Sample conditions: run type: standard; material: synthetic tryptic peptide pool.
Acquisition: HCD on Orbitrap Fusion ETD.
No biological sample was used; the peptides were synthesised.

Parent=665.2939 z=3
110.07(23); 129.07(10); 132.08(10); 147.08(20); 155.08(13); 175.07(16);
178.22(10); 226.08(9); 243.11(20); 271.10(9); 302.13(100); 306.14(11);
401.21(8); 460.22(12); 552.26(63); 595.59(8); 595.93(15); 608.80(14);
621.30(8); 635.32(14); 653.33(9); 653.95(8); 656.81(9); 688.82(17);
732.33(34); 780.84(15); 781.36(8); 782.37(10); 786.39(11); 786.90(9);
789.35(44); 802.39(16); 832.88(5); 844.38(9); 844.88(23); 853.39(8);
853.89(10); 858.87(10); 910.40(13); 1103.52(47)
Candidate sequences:
  SSNQNSC(cam)LPSHELTHPGE (firm, 99%)
Explained intensity: 77%; Measured neutral mass: 1992.860 Da; Peptide ends: one end was not made by the enzyme; Order not shown by the fragments: P9-S10, L13-H15, P16-E18
Peak annotations:
mz,ion
110.07,Imm-H
147.08,a2
155.08,int PG
175.07,b2
243.11,int NQ
271.10,b3-H2O
302.13,y3
460.22,y8^2+
552.26,y10^2+
608.80,y11^2+
635.32,y6-H2O
653.33,y6
688.82,y12^2+
732.33,y13^2+
780.84,y14-NH3^2+
782.37,y7
789.35,y14^2+
844.38,y15-H2O^2+
844.88,y15-NH3^2+
853.39,y15^2+
853.89,y15^2+ 13C
910.40,y16^2+
1103.52,y10